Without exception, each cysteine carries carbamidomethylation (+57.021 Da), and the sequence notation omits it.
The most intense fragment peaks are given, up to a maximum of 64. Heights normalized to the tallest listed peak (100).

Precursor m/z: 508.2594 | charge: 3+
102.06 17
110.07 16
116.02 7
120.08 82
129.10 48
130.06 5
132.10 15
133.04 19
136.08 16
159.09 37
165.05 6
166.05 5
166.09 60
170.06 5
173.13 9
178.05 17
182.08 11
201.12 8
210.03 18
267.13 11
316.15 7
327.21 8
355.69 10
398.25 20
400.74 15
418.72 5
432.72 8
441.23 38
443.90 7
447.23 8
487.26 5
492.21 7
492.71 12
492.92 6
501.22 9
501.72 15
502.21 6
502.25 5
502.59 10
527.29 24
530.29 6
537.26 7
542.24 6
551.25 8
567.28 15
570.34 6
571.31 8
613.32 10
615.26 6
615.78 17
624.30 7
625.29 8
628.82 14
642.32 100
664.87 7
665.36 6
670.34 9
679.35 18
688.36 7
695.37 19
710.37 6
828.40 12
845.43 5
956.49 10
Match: RVAAEDWKKGDTF
Assignment confidence: secure
Alternatives: n/a
Modified residues: none
Formula: C68H103N19O21
Source protein: Immunoglobulin heavy constant alpha 1 (IGHA1, P01876)
Taxon: Homo sapiens
Residues whose order the peaks leave open: R1-A3, K9-G10
Ions assigned: 642.32 = b6+; 120.08 = b2-NH3++; 166.09 = y1+; 441.23 = y7++; 159.09 = W immonium; 527.29 = b5+; 398.25 = b4+; 695.37 = y6+; 679.35 = b12++; 102.06 = E immonium; 567.28 = y5+; 628.82 = b11++; 828.40 = b7+; 267.13 = y2+; 956.49 = b8+; 670.34 = b12-H2O++; 327.21 = b3+; 571.31 = b10++; 432.72 = y7-NH3++; 625.29 = b6-NH3+; 502.25 = parent-H2O+++

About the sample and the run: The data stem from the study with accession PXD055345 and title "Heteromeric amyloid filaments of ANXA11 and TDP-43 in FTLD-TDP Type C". Sample species: Homo sapiens. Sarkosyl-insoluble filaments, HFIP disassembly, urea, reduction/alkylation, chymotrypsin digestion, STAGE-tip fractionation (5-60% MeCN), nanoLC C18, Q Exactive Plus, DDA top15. The digest was prepared with chymotrypsin. Setup: Q Exactive Plus, HCD.